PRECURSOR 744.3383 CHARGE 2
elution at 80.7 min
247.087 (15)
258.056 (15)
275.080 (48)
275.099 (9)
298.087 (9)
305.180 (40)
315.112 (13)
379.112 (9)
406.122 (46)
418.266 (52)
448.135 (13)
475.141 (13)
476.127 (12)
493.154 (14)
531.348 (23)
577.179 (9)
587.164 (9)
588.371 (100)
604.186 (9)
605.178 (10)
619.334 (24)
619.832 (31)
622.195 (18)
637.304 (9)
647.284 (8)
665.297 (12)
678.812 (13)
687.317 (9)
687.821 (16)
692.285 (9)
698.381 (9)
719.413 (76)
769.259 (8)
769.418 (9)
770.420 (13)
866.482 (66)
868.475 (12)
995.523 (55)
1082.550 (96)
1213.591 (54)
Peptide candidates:
- NC(+57.02)MSEFMGLITGK [0.99]
Modified residues: carbamidomethylation on C2
Chemical formula: C62H102N16O20S3
Share of listed intensity explained: 78%
Cleavages seen: 10 of 12
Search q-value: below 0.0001
Measured neutral mass: 1486.662 Da
Annotation: 588.37 (y6); 1082.55 (y10); 719.41 (y7); 866.48 (y8); 995.52 (y9); 1213.59 (y11); 418.27 (y4); 275.08 (b2); 406.12 (b3); 305.18 (y3); 531.35 (y5); 622.20 (b5); 247.09 (a2); 258.06 (b2-NH3); 493.15 (b4); 475.14 (b4-H2O); 678.81 (y12-NH3++); 476.13 (b4-NH3); 687.32 (y12++); 379.11 (int. C(+57.02)MS); 604.19 (b5-H2O); 769.26 (b6)

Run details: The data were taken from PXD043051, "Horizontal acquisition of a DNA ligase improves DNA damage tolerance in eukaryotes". Sample origin: Adineta vaga. The sample: material: whole animal soluble protein extract. Digestion protease: trypsin. The mass spectrometer was timsTOF Pro.